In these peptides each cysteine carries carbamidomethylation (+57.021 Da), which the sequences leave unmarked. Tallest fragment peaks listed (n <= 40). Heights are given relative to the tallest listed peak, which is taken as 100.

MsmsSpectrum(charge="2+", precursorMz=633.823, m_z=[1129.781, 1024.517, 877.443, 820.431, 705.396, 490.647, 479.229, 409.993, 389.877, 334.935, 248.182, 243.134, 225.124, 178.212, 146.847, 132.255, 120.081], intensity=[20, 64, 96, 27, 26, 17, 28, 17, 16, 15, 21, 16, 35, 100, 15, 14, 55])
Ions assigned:
120.081  immonium F
225.124  b2-H2O
243.134  b2
479.229  y4
705.396  y6
820.431  y7
877.443  y8
1024.517  y9
Candidate peptides:
* (+42.01)-SLFGDILSMNK	99%
Mods: acetylation on the N-terminus
Share of listed intensity explained: 60%
Source protein: Mitochondrial import inner membrane translocase subunit Tim23 (LOC113494268, A0A7E5VJF6)
Observed mass: 1265.631 Da

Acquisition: Species in the dataset: Spodoptera frugiperda and Trichoplusia ni. Sample conditions: strain: High Five; material: cells; extract: tryptic peptides, high pH reversed-phase prefractionated; method: MaxQuant Andromeda peak list, HCD FTMS. Protein cleavage by trypsin. Peaks come from MaxQuant's processed lists, in which most multiply charged fragments are given as 1+.